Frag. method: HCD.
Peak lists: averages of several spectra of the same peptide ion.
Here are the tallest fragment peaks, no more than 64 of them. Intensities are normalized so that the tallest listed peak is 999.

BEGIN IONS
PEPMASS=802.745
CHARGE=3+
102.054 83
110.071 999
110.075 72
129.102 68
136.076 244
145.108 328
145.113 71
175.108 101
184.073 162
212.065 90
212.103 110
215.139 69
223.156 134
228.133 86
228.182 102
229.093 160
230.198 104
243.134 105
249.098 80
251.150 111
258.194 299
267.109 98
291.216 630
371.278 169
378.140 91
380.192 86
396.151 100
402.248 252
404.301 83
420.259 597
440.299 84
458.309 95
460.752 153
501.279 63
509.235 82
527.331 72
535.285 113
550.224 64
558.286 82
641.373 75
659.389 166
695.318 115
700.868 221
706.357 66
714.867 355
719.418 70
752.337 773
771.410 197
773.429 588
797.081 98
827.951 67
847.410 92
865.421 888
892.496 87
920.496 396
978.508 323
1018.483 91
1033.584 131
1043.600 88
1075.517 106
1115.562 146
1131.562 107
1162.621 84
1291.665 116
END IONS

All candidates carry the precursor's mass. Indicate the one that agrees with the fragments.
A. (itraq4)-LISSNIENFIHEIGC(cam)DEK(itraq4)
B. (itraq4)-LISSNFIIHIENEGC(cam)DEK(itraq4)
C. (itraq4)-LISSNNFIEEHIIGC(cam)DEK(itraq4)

C
How many b and y ions does each candidate match? 15 for A, 11 for B and 22 for C.

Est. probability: 99%
Fragment annotation: 102.054 E immonium; 110.071 H immonium; 145.108 intact tag; 215.139 int(IE-CO); 223.156 int(HI-CO); 229.093 int(NN); 230.198 a1; 243.134 int(IE); 249.098 int(EH-H2O); 251.150 int(HI); 258.194 b1; 267.109 int(EH); 291.216 y1; 371.278 b2; 378.140 int(EEH-H2O); 380.192 int(EHI); 396.151 int(EEH); 402.248 y2-H2O; 420.259 y2; 440.299 b3-H2O; 458.309 b3; 509.235 int(IEEH); 527.331 b4-H2O; 535.285 y3; 558.286 y8^2+; 641.373 b5-H2O; 659.389 b5; 695.318 y4; 706.357 b11-NH3^2+; 714.867 b11^2+; 752.337 y5; 771.410 b12^2+; 773.429 b6; 827.951 b13^2+; 847.410 y6-H2O; 865.421 y6; 892.496 a7; 920.496 b7; 978.508 y7; 1018.483 y16^2+; 1033.584 b8; 1115.562 y8; 1162.621 b9; 1291.665 b10